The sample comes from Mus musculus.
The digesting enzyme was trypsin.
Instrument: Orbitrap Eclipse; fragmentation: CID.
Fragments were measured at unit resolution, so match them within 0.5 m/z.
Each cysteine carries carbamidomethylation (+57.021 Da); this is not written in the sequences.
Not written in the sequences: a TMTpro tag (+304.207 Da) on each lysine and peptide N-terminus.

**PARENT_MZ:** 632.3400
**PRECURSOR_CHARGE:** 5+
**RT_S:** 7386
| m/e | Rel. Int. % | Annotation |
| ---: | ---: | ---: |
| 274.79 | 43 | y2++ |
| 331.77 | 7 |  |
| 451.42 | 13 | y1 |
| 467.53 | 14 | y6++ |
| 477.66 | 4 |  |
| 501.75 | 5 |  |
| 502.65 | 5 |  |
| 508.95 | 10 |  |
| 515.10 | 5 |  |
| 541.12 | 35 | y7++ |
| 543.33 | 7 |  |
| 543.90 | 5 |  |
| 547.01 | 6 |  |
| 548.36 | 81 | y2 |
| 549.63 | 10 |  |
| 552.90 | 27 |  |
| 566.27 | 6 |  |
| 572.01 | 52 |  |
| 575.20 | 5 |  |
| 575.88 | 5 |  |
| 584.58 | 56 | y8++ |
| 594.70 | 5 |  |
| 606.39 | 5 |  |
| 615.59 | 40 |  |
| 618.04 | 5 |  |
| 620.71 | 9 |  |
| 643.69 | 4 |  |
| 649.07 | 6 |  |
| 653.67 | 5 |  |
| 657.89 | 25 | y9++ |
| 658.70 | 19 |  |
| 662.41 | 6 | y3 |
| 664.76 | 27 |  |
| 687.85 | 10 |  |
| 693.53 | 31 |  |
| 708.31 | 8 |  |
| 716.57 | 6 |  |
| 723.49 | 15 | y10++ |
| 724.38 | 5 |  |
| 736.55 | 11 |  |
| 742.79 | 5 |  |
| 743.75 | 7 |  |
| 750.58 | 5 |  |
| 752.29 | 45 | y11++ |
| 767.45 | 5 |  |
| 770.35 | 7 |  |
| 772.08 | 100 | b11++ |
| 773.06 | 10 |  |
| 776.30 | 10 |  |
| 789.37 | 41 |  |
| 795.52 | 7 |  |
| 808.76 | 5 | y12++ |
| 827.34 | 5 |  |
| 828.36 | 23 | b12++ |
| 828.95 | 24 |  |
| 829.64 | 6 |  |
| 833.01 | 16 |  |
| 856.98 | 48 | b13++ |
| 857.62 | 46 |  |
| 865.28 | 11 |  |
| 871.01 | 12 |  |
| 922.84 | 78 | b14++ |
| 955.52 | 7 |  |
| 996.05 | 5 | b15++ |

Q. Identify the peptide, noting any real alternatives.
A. TPGTWSHITEQIGMFSFTGLNPK
Reliability: almost certain, 99%

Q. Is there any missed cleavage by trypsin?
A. None.

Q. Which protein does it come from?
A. Aspartate aminotransferase, cytoplasmic (Got1, P05201), residues 347 to 369.